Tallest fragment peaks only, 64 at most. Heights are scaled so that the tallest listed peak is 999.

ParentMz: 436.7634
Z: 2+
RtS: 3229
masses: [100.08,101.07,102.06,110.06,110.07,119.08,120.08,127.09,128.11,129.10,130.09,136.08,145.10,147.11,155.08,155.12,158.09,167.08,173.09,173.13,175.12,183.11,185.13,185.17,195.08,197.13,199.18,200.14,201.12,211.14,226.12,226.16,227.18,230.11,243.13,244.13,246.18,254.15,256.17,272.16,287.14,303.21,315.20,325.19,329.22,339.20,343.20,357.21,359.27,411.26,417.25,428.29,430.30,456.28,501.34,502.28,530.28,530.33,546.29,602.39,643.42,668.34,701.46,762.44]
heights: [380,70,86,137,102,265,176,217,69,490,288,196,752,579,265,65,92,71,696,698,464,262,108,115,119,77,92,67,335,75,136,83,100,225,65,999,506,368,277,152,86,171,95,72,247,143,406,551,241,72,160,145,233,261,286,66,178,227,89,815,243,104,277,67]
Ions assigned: 101.07 (immonium Q) | 102.06 (immonium E) | 158.09 (y1-NH3) | 175.12 (y1) | 230.11 (b2) | 287.14 (y2-NH3) | 315.20 (a3) | 325.19 (b3-H2O) | 343.20 (b3) | 417.25 (y3) | 428.29 (a4) | 456.28 (b4) | 530.33 (y4) | 643.42 (y5)
Peptide call: TQIIIER (good, 90%)
PTMs: none | Monoisotopic mass: 871.5127 Da | Intensity explained: 17% | Cleavages seen: 4 of 6 | Organism: Fusobacterium nucleatum | Observed mass: 871.512 Da

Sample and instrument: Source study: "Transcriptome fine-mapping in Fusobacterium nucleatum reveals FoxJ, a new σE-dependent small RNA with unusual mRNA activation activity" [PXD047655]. Origin (species): Fusobacterium nucleatum subsp. nucleatum ATCC 23726. The study maps transcript 5' and 3' ends in Fusobacterium nucleatum and characterises FoxJ, a sigma E-dependent small RNA. Proteomics compared cells overexpressing FoxJ from a plasmid with empty-plasmid controls, by analysis of an excised SDS gel band and by label-free total proteome analysis. Recorded for this sample: strain: ATCC 23726; material: cells; genome: NZ_CP028109.1. enzyme=trypsin. Mass spectrometer: Orbitrap Fusion. Fragmentation method: HCD.